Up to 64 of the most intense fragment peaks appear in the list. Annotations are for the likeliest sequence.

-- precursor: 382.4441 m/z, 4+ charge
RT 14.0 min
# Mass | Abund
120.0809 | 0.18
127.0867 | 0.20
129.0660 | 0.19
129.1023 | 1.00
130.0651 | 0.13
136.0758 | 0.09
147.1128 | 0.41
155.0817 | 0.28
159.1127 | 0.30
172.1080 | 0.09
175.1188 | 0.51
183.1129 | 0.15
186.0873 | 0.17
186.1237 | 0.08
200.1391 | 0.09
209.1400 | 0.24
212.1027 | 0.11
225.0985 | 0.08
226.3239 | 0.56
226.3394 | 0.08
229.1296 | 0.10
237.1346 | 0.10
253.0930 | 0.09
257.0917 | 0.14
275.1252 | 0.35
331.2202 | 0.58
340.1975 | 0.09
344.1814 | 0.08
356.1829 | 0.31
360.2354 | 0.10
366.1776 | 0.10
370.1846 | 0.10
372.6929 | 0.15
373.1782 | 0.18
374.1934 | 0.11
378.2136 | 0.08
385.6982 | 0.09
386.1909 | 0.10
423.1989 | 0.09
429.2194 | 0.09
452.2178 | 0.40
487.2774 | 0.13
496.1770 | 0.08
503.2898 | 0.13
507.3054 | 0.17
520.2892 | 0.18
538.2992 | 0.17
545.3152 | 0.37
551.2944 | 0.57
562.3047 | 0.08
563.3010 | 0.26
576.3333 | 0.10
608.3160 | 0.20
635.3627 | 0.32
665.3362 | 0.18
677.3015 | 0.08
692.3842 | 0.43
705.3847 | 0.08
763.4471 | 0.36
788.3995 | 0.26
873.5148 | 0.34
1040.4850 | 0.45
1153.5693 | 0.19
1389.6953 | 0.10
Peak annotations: 175.1188 -> y1; 331.2202 -> y2; 545.3152 -> y4; 788.3995 -> y6; 452.2178 -> y7^2+; 1040.4850 -> y8; 1153.5693 -> y9; 1389.6953 -> y11; 275.1252 -> b2; 374.1934 -> b3; 487.2774 -> b4; 370.1846 -> b6^2+; 429.2194 -> y3-NH3; 385.6982 -> y6-H2O^2+; 386.1909 -> y6-NH3^2+; 356.1829 -> b3-H2O; 366.1776 -> int LHD; 496.1770 -> int HDQD
Sequence: HHVLHDQDVDRR
Reliability: 0.99
Modified residues: none | Elemental formula: C63H99N25O20 | Calculated monoisotopic mass: 1525.7498 Da | Error: -1.7 ppm | Matched intensity: 32% | Backbone bonds with an ion: 9 of 11 | Residues the ladder does not order: Q7-D8, V9-D10

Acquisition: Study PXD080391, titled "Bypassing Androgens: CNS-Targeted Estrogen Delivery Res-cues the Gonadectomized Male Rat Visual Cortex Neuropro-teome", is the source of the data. The sample was taken from Rattus norvegicus. The proteins underwent trypsin digestion. The mass spectrometer used for acquisition was Orbitrap Exploris 480.